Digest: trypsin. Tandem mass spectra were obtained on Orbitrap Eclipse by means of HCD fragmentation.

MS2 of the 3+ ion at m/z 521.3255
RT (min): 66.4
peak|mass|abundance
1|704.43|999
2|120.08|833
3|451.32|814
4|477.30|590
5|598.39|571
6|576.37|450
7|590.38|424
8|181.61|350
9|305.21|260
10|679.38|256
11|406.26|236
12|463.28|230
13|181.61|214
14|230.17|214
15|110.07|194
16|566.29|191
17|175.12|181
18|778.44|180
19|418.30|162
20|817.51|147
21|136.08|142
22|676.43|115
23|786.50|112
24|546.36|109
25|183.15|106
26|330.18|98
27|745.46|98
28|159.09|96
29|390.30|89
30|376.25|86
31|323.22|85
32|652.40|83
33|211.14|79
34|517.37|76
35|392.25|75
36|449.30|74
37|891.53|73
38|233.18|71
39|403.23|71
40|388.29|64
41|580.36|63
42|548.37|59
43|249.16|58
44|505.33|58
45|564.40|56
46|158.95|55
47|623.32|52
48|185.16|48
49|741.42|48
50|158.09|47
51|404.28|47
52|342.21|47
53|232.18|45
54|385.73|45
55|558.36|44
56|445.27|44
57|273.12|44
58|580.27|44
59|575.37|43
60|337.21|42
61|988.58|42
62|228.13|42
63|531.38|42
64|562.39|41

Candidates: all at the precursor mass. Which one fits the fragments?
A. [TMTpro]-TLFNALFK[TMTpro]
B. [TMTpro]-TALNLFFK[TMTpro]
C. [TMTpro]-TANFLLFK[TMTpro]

B

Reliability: near certain, 99%
Fragment assignments:
y1+: 451.32
y2+: 598.39
y3+: 745.46
b1+: 406.26
b2+: 477.30
b3+: 590.38
b4+: 704.43
b5+: 817.51
a2+: 449.30
a3+: 562.39
a4+: 676.43
LN internal: 228.13
Imm-F: 120.08
intact tag: 305.21